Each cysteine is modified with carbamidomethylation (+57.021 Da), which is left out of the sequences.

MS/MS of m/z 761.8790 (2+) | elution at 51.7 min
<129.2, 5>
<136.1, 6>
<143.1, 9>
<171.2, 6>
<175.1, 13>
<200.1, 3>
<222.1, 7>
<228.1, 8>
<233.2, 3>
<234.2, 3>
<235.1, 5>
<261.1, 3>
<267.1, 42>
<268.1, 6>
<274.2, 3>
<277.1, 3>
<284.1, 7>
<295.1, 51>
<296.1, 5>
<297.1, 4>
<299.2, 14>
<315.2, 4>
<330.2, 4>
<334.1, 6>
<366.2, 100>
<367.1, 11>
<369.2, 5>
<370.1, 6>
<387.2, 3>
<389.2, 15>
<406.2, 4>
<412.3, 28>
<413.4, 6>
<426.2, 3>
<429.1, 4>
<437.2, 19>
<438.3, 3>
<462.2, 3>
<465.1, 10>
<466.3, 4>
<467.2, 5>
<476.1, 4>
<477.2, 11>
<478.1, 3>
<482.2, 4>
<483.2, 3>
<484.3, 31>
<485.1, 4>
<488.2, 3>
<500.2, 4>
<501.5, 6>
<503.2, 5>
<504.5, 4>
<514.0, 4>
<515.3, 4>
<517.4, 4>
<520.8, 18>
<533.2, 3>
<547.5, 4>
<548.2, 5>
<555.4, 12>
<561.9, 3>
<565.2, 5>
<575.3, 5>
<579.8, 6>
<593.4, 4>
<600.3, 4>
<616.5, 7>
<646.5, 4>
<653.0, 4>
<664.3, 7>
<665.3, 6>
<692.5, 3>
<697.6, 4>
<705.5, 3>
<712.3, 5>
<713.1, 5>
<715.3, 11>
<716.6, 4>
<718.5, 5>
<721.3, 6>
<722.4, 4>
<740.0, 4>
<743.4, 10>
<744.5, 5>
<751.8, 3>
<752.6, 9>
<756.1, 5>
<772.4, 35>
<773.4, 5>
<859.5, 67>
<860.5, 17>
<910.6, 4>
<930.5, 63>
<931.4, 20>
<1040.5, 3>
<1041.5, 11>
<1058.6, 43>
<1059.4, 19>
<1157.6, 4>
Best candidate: MYAVQASGCAPIVR - 99%
Formula: C65H107N19O19S2; Precursor mass error: +0.2 ppm; Explained intensity: 63%; Backbone bonds with an ion: 12 of 13; Measured neutral mass: 1521.743 Da; Residues whose order the peaks leave open: M1-Y2
Peak labels: immonium Y at 136.1; y1 at 175.1; a2 at 267.1; y2 at 274.2; b2-H2O at 277.1; b2 at 295.1; b3 at 366.2; b3 iso1 at 367.1; y3 at 387.2; a4 at 437.2; b4 at 465.1; y4 at 484.3; y10-H2O^2 at 520.8; y5 at 555.4; a5 at 565.2; b5-H2O at 575.3; b5 at 593.4; b6 at 664.3; y6 at 715.3; y7 at 772.4; y7 iso1 at 773.4; y8 at 859.5; y8 iso1 at 860.5; y9 at 930.5; y9 iso1 at 931.4; y10-NH3 at 1041.5; y10 at 1058.6; y10 iso1 at 1059.4; y11 at 1157.6

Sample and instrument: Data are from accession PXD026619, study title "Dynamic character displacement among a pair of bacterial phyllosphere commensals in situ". Species in the dataset: Rhizobium sp. Leaf68 and Sphingomonas sp. Leaf257. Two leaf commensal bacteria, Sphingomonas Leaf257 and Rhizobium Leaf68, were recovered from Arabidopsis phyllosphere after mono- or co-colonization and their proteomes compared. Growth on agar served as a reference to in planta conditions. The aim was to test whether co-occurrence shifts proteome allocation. Proteolysis was carried out with trypsin. Mass spectrometer: Orbitrap Fusion. Fragmentation method: HCD. Fragment masses are of low resolution, good to about 0.5 m/z.